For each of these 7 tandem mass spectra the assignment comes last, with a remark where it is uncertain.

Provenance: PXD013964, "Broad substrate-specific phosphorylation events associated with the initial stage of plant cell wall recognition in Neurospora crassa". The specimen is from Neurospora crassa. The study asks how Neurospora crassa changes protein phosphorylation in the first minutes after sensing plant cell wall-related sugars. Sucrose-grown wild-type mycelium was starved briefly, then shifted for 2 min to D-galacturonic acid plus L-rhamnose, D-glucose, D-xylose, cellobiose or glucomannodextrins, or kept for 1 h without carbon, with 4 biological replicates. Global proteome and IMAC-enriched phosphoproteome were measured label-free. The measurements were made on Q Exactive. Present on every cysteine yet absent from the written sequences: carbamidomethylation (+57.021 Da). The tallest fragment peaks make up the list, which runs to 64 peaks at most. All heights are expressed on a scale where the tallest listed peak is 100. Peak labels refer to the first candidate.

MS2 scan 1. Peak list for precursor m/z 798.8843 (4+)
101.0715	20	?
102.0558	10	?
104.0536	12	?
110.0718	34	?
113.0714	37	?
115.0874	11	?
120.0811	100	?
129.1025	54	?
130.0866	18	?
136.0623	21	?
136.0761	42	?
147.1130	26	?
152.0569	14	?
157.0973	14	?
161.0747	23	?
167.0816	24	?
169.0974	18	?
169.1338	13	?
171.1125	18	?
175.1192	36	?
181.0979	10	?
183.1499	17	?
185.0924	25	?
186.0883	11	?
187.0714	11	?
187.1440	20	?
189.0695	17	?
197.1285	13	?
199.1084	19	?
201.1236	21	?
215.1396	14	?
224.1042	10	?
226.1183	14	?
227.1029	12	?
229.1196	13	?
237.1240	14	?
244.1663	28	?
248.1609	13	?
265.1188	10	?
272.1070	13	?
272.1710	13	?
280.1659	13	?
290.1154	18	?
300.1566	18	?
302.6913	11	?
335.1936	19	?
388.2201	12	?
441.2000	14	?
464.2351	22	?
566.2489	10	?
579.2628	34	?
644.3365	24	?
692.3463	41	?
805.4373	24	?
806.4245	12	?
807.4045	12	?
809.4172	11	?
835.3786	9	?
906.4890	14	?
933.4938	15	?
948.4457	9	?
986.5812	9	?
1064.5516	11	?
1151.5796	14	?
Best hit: unidentified
Neutral mass: 3191.508 Da

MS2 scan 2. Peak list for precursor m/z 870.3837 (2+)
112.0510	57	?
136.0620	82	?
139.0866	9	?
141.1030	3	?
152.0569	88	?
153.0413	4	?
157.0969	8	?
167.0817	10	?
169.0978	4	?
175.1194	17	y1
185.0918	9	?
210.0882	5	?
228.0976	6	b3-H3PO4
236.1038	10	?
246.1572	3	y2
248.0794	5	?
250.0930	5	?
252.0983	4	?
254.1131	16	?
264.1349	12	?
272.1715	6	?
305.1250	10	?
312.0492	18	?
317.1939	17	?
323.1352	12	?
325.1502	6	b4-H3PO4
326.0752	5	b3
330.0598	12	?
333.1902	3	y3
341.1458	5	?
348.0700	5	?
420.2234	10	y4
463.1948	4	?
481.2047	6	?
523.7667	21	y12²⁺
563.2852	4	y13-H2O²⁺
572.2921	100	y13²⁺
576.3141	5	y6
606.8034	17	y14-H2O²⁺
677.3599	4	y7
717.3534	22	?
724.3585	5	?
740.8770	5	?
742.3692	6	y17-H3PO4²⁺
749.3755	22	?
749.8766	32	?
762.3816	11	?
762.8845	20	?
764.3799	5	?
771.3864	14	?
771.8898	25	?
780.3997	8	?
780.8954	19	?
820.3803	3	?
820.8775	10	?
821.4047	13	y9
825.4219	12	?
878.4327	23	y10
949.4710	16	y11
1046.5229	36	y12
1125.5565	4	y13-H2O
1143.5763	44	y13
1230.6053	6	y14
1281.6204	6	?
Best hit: ASS[Phospho]PSSPPAGGSTGVSSAR [fairly confident, 85%] / AS[Phospho]SPSSPPAGGSTGVSSAR [doubtful, 5%]
Too few site-determining ions to place the modification firmly.
Cleavages seen: 13 of 18
Neutral mass: 1738.753 Da

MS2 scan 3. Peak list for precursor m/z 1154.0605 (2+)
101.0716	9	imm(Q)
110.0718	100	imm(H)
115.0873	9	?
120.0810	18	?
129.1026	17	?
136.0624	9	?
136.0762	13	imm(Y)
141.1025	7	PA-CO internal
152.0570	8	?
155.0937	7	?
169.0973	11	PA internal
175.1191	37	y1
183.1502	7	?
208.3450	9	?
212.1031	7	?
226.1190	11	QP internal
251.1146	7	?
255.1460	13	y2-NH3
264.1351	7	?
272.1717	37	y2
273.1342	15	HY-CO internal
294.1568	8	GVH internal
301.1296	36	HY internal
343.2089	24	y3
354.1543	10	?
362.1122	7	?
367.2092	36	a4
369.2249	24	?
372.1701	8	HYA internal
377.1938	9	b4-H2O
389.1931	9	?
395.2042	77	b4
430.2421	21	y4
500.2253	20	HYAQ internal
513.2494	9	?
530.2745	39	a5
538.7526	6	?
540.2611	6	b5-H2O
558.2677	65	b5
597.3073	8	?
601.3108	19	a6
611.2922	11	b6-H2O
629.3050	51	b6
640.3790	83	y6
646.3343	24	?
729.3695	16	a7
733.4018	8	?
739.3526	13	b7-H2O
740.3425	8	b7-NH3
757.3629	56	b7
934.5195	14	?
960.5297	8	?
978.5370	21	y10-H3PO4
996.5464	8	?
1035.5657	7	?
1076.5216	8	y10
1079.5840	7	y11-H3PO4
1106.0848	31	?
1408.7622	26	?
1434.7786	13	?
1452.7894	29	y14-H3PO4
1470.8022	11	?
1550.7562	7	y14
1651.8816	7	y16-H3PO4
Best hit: TGVHYAQPYLTPATS[Phospho]PLSAPR [fairly confident, 85%] / TGVHYAQPYLT[Phospho]PATSPLSAPR [doubtful, 5%] / TGVHYAQPYLTPAT[Phospho]SPLSAPR [doubtful, 5%]
Too few site-determining ions to place the modification firmly.
Cleavages seen: 10 of 20
Neutral mass: 2306.106 Da

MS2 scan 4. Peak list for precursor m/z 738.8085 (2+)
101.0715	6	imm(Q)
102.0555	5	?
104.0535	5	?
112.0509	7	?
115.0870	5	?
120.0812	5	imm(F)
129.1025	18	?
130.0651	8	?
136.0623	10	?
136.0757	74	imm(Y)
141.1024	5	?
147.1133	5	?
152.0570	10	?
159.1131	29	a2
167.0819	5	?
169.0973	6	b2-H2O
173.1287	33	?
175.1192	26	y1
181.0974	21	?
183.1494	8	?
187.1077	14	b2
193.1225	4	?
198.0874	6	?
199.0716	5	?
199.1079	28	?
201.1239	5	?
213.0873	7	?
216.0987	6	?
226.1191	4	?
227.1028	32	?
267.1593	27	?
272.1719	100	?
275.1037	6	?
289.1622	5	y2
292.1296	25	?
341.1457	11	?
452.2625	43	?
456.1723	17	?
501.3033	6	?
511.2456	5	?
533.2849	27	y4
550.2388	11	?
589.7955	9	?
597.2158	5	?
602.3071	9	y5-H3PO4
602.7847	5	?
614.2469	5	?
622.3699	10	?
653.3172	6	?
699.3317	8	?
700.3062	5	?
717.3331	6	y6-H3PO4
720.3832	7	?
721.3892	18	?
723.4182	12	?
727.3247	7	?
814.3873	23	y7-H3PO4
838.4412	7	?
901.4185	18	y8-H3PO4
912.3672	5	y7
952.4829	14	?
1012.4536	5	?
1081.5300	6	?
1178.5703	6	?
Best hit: SVYQSPDS[Phospho]PFNR [confident, 99%]
Cleavages seen: 5 of 11
Neutral mass: 1475.602 Da

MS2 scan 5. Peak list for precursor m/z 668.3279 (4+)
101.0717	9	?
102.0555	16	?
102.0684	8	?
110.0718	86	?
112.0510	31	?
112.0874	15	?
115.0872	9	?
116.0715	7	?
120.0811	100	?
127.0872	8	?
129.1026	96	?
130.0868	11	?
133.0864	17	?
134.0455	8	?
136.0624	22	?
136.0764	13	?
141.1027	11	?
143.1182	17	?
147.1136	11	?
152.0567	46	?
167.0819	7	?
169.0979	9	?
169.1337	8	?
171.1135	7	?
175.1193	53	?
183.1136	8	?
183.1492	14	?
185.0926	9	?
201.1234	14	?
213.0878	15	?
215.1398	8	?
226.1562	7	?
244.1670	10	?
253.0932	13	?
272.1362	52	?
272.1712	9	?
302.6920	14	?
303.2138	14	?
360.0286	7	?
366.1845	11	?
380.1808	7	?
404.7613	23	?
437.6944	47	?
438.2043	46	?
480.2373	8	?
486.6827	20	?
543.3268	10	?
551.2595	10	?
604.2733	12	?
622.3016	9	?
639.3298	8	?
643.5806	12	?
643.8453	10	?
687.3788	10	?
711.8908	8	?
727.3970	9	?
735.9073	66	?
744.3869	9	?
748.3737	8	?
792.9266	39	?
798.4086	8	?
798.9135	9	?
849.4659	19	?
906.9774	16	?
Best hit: unidentified
Neutral mass: 2669.282 Da

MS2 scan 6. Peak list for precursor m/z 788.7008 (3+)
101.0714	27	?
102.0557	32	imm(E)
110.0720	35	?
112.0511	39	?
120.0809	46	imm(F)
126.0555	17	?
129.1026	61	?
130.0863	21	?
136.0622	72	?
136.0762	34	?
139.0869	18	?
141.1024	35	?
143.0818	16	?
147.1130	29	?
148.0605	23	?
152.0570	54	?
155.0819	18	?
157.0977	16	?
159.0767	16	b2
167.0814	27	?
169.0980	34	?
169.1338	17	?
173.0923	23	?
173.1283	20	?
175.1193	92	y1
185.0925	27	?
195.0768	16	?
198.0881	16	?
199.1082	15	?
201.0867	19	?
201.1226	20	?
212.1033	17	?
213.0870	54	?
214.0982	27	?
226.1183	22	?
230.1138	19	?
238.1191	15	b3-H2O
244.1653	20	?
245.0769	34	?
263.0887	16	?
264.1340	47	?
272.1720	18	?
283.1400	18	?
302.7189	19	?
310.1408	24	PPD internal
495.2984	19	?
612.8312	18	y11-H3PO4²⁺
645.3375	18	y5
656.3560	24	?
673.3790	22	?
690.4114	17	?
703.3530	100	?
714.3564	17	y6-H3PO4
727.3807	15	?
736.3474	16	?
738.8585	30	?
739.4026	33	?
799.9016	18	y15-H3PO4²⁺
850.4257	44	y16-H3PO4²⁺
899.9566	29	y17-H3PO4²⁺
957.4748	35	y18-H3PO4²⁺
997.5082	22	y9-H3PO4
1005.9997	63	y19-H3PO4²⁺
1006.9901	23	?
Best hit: ASPPDVTTASDRAPSVS[Phospho]PFPER [fairly confident, 95%]
Cleavages seen: 3 of 21
Neutral mass: 2363.081 Da

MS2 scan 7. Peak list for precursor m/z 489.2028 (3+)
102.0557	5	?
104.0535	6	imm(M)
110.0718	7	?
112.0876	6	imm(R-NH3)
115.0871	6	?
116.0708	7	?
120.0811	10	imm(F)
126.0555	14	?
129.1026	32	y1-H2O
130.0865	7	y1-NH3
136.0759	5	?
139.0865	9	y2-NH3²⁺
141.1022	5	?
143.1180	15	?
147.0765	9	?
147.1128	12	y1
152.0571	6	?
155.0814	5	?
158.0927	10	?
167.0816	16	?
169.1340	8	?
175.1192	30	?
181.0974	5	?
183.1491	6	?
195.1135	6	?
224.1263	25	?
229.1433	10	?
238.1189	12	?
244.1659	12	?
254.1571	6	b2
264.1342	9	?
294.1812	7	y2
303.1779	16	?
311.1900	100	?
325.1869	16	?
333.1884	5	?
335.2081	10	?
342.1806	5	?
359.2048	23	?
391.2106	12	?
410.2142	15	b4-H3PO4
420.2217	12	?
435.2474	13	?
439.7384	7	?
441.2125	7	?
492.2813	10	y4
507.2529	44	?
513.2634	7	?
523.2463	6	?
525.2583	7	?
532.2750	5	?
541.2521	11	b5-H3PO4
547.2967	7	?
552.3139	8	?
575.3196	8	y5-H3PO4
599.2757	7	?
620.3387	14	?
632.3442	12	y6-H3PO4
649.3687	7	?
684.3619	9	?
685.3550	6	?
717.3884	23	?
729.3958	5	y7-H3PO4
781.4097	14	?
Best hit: RPSS[Phospho]MPGT[Phospho]PTFK [tentative, 60%] / RPS[Phospho]SMPGT[Phospho]PTFK [doubtful, 35%]
Too few site-determining ions to place the modification firmly.
Neutral mass: 1464.587 Da